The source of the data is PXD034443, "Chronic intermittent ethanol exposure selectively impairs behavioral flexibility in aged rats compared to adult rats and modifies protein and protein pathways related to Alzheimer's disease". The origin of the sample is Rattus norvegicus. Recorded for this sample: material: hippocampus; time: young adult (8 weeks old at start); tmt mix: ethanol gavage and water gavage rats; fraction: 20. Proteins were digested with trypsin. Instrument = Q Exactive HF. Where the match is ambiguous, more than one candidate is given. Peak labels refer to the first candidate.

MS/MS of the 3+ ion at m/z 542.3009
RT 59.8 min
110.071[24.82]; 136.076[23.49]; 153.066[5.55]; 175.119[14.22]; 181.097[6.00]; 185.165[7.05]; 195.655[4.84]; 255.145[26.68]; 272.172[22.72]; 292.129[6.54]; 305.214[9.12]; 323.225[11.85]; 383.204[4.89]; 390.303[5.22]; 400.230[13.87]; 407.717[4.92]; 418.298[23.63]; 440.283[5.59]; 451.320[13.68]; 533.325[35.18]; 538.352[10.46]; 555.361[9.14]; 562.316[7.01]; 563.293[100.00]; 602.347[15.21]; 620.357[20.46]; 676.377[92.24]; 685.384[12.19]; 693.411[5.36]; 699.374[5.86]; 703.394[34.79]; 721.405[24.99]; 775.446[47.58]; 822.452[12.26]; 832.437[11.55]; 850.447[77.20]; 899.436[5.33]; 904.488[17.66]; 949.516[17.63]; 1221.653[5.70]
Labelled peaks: 175.119 is y1 +R | 272.172 is y2 +P | 400.230 is y3 +Q | 563.293 is y4 +Y | 676.377 is y5 +I | 775.446 is y6 +V | 904.488 is y7 +E | 418.298 is b1 +[TMTpro]-I | 533.325 is b2 +D | 620.357 is b3 +S | 721.405 is b4 +T | 850.447 is b5 +E | 949.516 is b6 +V | 255.145 is y2-NH3 | 383.204 is y3-NH3 | 602.347 is b3-H2O | 703.394 is b4-H2O | 832.437 is b5-H2O | 390.303 is a1 | 693.411 is a4 | 822.452 is a5 | 292.129 is YQ internal | 136.076 is Y immonium | 305.214 is tag ion
Top hit: [TMTpro]-IDSTEVIYQPR
P(correct): 99%
Elemental formula: C66[13C]7H118N16[15N]2O23
Calculated mass: 1623.8793 Da
Share of listed intensity explained: 83%
Backbone bonds with an ion: 10 of 10
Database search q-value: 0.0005
Protein match: Serine/threonine-protein kinase STK11 (Stk11, D4AE59)
Taxon: Rattus norvegicus
Residues whose order the peaks leave open: none